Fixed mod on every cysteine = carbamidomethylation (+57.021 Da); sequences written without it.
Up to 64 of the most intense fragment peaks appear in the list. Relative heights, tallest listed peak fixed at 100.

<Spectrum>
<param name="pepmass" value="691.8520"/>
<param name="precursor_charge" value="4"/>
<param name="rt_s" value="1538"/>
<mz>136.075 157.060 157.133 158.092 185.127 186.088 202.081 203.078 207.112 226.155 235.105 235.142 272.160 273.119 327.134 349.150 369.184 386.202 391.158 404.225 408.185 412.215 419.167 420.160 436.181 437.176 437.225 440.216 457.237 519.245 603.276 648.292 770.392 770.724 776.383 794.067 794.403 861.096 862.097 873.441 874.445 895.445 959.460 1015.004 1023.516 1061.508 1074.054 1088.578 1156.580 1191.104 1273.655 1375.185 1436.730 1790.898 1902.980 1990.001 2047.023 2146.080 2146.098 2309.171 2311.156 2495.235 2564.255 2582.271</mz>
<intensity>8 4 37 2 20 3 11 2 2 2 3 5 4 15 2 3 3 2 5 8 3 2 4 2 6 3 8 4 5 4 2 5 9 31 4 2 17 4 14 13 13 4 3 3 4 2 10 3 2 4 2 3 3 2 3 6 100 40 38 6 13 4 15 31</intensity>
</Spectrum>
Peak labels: 404.225 y3 +QTR, 519.245 y4 +D, 648.292 y5 +E, 873.441 y7 +PK, 437.225 y7^2+, 1023.516 y17^2+, 185.127 b2 +AL, 272.160 b3 +S, 386.202 b4 +N, 457.237 b5 +A, 776.383 b8 +YVG, 158.092 y1-NH3, 1015.004 y17-NH3^2+, 440.216 b5-NH3, 603.276 b6-NH3, 157.133 a2, 273.119 int SNA, 349.150 int NAY, 436.181 int SNAY, 136.075 immonium Y, 874.445 y7 M+1
Peptide call: ALSNAYVGSLETRWETLPKEDQTR (fairly confident)
Mods: none | Molecular formula: C120H190N34O41 | Theoretical neutral mass: 2763.3828 Da | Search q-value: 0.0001 | Neutral mass: 2763.379 Da

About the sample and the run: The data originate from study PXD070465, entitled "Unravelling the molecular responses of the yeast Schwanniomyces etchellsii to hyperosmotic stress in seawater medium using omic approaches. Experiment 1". Digestion of the proteins employed trypsin. For these measurements the instrument was TripleTOF 6600+.